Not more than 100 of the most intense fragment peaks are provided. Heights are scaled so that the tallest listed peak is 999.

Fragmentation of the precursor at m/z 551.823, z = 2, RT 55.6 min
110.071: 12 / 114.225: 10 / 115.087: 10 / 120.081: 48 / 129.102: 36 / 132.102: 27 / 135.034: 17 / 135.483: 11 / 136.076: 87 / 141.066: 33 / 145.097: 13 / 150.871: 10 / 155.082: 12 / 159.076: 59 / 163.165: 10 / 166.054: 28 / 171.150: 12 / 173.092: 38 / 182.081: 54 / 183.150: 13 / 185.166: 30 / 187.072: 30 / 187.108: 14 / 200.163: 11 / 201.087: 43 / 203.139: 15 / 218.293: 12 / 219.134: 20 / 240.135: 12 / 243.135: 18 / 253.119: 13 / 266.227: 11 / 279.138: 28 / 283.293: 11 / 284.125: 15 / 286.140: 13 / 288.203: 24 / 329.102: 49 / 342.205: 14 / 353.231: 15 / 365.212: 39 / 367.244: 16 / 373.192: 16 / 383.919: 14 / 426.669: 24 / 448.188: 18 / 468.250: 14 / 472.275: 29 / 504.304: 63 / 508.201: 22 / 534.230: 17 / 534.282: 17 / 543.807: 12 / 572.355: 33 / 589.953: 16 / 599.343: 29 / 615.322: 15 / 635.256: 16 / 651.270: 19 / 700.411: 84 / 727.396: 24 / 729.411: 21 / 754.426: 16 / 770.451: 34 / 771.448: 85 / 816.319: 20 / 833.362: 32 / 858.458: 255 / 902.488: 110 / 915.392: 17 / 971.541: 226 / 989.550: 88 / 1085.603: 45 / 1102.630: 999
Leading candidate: LPRHPQELL
Conf.: 99%
PTMs: none | Share of listed intensity explained: 52% | Cleavages seen: 6 of 8 | From protein: Cocaine esterase (CES2, O00748) | Location: 319-327 | Protein's organism: Homo sapiens | Residues whose order the peaks leave open: P2-R3, P5-Q6
Assignments: precursor = 1102.630, b7 = 858.458, b8 = 971.541, y8 = 989.550, b4 = 504.304, b6(2+) = 365.212, y5 = 599.343, y1 = 132.102, b6 = 729.411, b3 = 367.244, a2 = 183.150, Imm-H = 110.071

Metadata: Biological source: Homo sapiens. Conditions of this sample: material: primary tumor tissue (colon); clinical group: colorectal adenocarcinoma; extract: HLA class I peptides (W6/32 immunoprecipitation). A protease was not used on the sample before the peptides were measured. The mass spectrometer used for acquisition was Orbitrap Ascend.